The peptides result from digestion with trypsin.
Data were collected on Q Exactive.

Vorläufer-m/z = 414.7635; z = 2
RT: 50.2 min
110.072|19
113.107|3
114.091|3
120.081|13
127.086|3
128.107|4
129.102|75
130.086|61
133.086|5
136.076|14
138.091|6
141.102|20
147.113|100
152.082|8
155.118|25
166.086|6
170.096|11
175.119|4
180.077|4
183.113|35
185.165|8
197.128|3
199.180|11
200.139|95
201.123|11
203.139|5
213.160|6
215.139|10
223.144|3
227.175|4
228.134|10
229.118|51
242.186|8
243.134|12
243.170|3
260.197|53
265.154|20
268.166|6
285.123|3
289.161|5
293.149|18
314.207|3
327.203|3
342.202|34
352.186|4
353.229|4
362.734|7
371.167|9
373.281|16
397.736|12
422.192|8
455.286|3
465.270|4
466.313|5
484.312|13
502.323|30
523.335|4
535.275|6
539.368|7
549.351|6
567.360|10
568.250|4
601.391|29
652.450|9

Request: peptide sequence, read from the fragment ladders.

Neutral mass 827.512 Da (precursor m/z 414.7635, 2+).

y series, read from the C-terminus, beginning at water plus a proton (19.018):
y1 147.113: +128.095 = K
y2 260.197: +113.084 = L/I
y3 373.281: +113.084 = L/I
y4 502.323: +129.042 = E
y5 601.391: +99.068 = V
Mass difference, last y ion to MH+: 227.13 = a gap that could be A + R, or L/I + N, or Q + V

b ladder as read from the N-terminus, with a proton (1.007) as the base:
b2 228.134: +227.127 = a gap that could be A + R, or L/I + N, or Q + V
b3 327.203: +99.069 = V

That gives <gap 227.127>VELLK; these steps do not settle the rest. Each L may be isoleucine.

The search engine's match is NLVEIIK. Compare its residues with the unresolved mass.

Gap 227.127 -> NL (227.127)
The whole peptide comes to 827.512 Da, against 827.512 measured.

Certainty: 0.98
Peak identities: y1-H2O 129.102 | y1-NH3 130.086 | y1 147.113 | internal-LV-CO 185.165 | internal-II-CO 199.180 | a2 200.139 | internal-VE-CO 201.123 | internal-LV 213.160 | internal-EI-CO 215.139 | internal-II 227.175 | b2 228.134 | internal-VE 229.118 | y2-H2O 242.186 | internal-EI 243.134 | y2-NH3 243.170 | y2 260.197 | b3 327.203 | internal-LVE 342.202 | y3 373.281 | internal-LVEI 455.286 | y4-H2O 484.312 | y4 502.323 | y5 601.391